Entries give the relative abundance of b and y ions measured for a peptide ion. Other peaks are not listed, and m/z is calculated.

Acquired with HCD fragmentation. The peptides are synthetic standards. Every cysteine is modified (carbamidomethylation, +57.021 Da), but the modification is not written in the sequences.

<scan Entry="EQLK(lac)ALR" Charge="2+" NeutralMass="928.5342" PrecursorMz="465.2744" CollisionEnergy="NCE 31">
<peak_mz>175.119 559.356 672.440 359.240 258.108 288.203 336.724 280.182 371.193 642.346 571.309 378.219</peak_mz>
<rel>999 932 675 498 371 253 235 119 94 70 58 52</rel>
<label>"y1" "y4" "y5" "y3" "b2" "y2" "y5++" "y4++" "b3" "b5" "b4" "b6++"</label>
</scan>

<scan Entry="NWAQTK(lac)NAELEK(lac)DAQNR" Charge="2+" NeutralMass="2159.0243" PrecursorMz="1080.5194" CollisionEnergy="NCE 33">
<peak_mz>488.258 301.130 1359.650 372.167 803.401 1045.527 1174.570 1660.814 175.119 1559.766 1245.607 603.284 932.443 289.162 417.220 1788.872</peak_mz>
<rel>999 677 535 475 470 440 401 385 370 361 345 307 230 190 144 95</rel>
<label>"y4" "b2" "y11" "b3" "y6" "y8" "y9" "y13" "y1" "y12" "y10" "y5" "y7" "y2" "y3" "y14"</label>
</scan>

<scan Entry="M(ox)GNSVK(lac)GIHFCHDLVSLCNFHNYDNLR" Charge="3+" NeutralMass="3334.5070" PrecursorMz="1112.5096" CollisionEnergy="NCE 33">
<peak_mz>931.438 402.246 794.379 1192.549 1078.506 175.119 205.064 319.107 680.336 517.273 406.139 505.208 288.203</peak_mz>
<rel>999 938 905 594 578 574 455 352 333 313 305 151 125</rel>
<label>"y7" "y3" "y6" "y9" "y8" "y1" "b2" "b3" "y5" "y4" "b4" "b5" "y2"</label>
</scan>

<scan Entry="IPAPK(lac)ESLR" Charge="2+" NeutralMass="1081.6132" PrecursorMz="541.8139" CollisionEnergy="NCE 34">
<peak_mz>401.227 801.446 485.272 872.484 969.536 211.144 175.119 436.745 708.393 704.394 504.278 282.181 375.235 354.700 288.203</peak_mz>
<rel>999 984 483 422 241 181 154 126 89 72 67 60 51 17 14</rel>
<label>"y6++" "y6" "y8++" "y7" "y8" "b2" "y1" "y7++" "b6" "y5" "y4" "b3" "y3" "b6++" "y2"</label>
</scan>

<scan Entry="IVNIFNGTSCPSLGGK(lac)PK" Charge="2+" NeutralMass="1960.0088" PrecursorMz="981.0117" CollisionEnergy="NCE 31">
<peak_mz>327.203 213.160 855.493 147.113 558.325 244.166 440.287 587.355 907.959 671.409 444.282 1260.625 501.303 874.935 817.914 630.816 1517.742 1403.699 1847.932 701.398 859.467 1717.858</peak_mz>
<rel>999 278 270 130 123 107 96 82 71 70 58 54 36 24 22 20 20 19 16 11 9 7</rel>
<label>"b3" "b2" "y8" "y1" "y5" "y2" "b4" "b5" "b17++" "y6" "y3" "y12" "y4" "y16++" "y15++" "y12++" "b15" "b13" "y17" "b6" "b8" "b16"</label>
</scan>

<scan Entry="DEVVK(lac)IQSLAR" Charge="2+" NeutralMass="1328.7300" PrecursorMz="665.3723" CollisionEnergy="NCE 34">
<peak_mz>245.077 887.531 687.415 986.599 344.145 574.331 446.272 1085.668 175.119 443.214 246.156 493.803 444.269 643.330 359.240</peak_mz>
<rel>999 971 744 728 456 453 197 169 141 90 83 48 48 44 36</rel>
<label>"b2" "y7" "y6" "y8" "b3" "y5" "y4" "y9" "y1" "b4" "y2" "y8++" "y7++" "b5" "y3"</label>
</scan>

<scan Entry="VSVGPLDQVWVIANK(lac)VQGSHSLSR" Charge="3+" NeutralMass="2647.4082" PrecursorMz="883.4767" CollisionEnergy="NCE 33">
<peak_mz>871.438 1355.703 970.506 743.379 1468.787 877.471 1284.666 187.108 1753.934 734.897 1567.855 784.431 678.355 462.267 1048.548 1170.623 895.488 599.326 262.151 175.119 1153.616 927.005 1182.127 686.358 343.198 796.420 991.034 642.836 375.235 585.815 1853.003 485.757 372.193 436.223 1081.568 286.176 668.361 982.036 1180.636 440.250 553.334 300.167</peak_mz>
<rel>999 802 718 678 603 504 498 387 304 284 283 276 260 229 225 220 199 182 159 155 150 150 148 143 126 117 109 108 87 59 57 56 50 46 40 37 32 30 29 28 23 22</rel>
<label>"y8" "y12" "y9" "y7" "y13" "y15++" "y11" "b2" "y15" "y13++" "y14" "y14++" "y12++" "y4" "y18++" "y10" "b9" "y5" "y2" "y1" "y20++" "y16++" "y21++" "y6" "b4" "b8" "y17++" "y11++" "y3" "y10++" "y16" "y9++" "y7++" "y8++" "b10" "b3" "b7" "b18++" "b11" "b5" "b6" "y5++"</label>
</scan>